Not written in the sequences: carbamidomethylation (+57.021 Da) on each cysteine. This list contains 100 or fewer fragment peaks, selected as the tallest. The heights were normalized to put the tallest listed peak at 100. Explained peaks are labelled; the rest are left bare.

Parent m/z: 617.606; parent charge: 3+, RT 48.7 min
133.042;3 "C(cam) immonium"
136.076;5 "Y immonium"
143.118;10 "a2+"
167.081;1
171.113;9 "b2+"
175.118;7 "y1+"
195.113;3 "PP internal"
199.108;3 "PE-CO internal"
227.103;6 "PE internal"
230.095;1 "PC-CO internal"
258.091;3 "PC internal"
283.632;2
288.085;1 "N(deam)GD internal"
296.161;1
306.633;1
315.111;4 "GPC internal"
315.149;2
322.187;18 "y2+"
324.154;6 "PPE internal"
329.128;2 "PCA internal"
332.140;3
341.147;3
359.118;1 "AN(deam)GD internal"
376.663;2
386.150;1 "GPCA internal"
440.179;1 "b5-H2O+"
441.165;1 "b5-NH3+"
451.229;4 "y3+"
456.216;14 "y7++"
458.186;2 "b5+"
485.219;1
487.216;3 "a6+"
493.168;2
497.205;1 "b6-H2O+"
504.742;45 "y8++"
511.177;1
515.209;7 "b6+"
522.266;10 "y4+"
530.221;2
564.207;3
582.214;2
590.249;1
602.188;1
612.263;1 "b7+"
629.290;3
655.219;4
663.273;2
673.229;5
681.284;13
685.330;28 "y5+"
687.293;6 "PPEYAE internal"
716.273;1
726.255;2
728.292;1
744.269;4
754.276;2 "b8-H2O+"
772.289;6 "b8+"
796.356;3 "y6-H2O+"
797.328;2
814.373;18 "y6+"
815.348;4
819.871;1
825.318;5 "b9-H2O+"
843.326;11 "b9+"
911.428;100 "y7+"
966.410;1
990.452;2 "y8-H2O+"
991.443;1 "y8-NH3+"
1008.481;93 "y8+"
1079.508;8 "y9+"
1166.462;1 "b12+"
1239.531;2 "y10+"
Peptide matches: {"VAN(deam)GDGPCAPPEYAEFR": 0.95}
Mods: deamidation on N3
Chemical formula: C80H115N21O28S
Backbone bonds with an ion: 13 of 16
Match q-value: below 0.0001
Source protein: Protein phosphatase 2C homolog 2 (SMACR_06516, A0A8S8ZGC1)
Position in protein: 312-328
Organism: Sordaria macrospora
Neutral mass: 1849.796 Da

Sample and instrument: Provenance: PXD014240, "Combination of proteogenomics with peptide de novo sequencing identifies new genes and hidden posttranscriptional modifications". The specimen is from Sordaria macrospora. Conditions of this sample: strain: R19027 (wild type); genotype: wild type; genome: PRJNA391581; material: mycelium; time: 7 days; medium: BMM liquid medium; method: trypsin digestion, pH 8. The proteins had been digested by trypsin.